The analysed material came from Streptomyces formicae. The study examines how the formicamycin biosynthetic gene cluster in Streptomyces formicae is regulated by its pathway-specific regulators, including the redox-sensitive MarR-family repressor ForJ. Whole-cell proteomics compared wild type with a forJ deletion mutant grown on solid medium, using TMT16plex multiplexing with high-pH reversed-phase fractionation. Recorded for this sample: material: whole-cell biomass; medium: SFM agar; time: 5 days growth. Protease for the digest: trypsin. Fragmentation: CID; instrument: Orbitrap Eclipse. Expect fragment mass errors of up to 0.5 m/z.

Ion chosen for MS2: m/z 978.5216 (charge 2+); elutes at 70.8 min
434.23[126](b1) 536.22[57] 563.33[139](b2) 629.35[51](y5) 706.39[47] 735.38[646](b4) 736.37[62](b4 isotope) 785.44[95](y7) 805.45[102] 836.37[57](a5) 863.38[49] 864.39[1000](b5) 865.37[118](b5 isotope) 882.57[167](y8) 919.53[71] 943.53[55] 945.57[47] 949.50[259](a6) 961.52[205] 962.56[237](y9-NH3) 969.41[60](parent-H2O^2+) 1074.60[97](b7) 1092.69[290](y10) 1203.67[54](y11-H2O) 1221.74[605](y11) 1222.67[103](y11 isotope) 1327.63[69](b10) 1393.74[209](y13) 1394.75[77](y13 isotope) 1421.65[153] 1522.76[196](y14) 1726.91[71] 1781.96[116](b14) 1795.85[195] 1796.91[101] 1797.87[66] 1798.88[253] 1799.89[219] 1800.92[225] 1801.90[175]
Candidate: (tmtpro)-EEGDELPPGVNQLVR
How sure: very high, 99%
Alternative assignments: none
Mods: a TMTpro tag on the N-terminus
Formula: C78[13C]7H139N21[15N]2O29
Monoisotopic mass: 1955.0285 Da
Cleavages seen: 8 of 14
Protein match: DNA-directed RNA polymerase subunit beta (rpoB, A0A291QE99)
Location: 842-856
Organism: Streptomyces formicae
Order not shown by the fragments: G3-D4, L6-P7, G9-V10, N11-V14